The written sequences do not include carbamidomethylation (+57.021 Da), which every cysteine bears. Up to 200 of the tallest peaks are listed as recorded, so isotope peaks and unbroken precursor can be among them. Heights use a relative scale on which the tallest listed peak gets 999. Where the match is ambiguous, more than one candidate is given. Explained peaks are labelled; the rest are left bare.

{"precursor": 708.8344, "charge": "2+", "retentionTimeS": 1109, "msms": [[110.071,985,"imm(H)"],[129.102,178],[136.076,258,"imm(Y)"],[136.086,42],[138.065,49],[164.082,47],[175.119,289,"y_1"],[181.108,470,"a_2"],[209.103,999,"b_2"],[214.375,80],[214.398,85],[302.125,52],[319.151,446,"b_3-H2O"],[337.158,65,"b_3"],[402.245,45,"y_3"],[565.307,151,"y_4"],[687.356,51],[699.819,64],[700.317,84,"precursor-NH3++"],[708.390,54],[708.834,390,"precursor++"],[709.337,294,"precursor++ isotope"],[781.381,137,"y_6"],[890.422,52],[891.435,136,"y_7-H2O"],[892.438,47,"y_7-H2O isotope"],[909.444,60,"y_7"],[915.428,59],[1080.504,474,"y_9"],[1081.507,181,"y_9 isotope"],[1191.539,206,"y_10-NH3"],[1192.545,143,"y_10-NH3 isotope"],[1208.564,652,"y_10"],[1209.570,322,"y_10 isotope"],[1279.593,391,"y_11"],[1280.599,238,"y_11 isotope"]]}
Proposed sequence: HAQGNQSEYNLR (99%)
Formula: C58H89N21O21
Calculated mass: 1415.6542 Da
Precursor error: +0.0 ppm
Cleavages seen: 8 of 11
From protein: Transmembrane protein (DPMN_008341, A0A9D4MXW6)
Measured neutral mass: 1415.654 Da
Order taken from the database: G4-N5, S7-E8, N10-L11

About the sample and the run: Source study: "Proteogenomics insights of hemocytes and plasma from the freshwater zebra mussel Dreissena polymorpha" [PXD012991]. The origin of the sample is Dreissena polymorpha. The sample was digested using trypsin. Instrument for these spectra: Q Exactive.